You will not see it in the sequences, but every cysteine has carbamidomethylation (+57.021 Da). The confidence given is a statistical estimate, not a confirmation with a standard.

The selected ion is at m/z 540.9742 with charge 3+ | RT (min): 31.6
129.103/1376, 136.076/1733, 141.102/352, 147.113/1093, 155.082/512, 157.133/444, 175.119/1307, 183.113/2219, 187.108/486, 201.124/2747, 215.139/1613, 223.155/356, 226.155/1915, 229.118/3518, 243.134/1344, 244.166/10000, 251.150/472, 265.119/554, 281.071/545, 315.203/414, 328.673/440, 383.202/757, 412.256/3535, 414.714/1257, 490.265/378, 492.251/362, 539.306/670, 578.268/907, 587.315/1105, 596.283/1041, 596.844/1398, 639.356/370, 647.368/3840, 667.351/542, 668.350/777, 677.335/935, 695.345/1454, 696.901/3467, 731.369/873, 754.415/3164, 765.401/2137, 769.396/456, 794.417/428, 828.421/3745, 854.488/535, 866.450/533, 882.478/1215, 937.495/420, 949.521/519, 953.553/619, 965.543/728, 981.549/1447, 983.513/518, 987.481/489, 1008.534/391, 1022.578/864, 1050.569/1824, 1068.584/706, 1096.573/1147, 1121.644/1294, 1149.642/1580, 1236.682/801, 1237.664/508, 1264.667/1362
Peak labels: {"147.113": "y(1) +K", "244.166": "y(2) +P", "315.203": "y(3) +A", "412.256": "y(4) +P", "965.543": "y(9)", "1121.644": "y(10) +R", "596.844": "y(11)(2+) +A", "647.368": "y(12)(2+) +T", "696.901": "y(13)(2+) +V", "754.415": "y(14)(2+) +D", "229.118": "b(2) +LD", "1096.573": "b(10)", "129.103": "y(1)-18", "226.155": "y(2)-18", "201.124": "a(2)", "1068.584": "a(10)", "215.139": "internal TL"}
First choice: LDVTARPNQTLPAPK
Est. probability: 99%
PTMs: none
Molecular formula: C71H121N21O22
Monoisotopic mass: 1619.8995 Da
Precursor error: +0.8 ppm
Explained intensity: 50%
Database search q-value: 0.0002
Neutral mass: 1619.901 Da
Residues the ladder does not order: P7-T10

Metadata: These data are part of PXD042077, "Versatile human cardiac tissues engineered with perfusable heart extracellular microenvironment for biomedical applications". Material from Sus scrofa domesticus was analysed. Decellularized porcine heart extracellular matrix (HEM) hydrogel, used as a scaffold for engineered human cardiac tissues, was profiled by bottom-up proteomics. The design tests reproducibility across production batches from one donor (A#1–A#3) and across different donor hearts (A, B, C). Recorded for this sample: material: decellularized heart extracellular matrix hydrogel. Protease for the digest: trypsin. Run on Q Exactive HF, fragmented with HCD.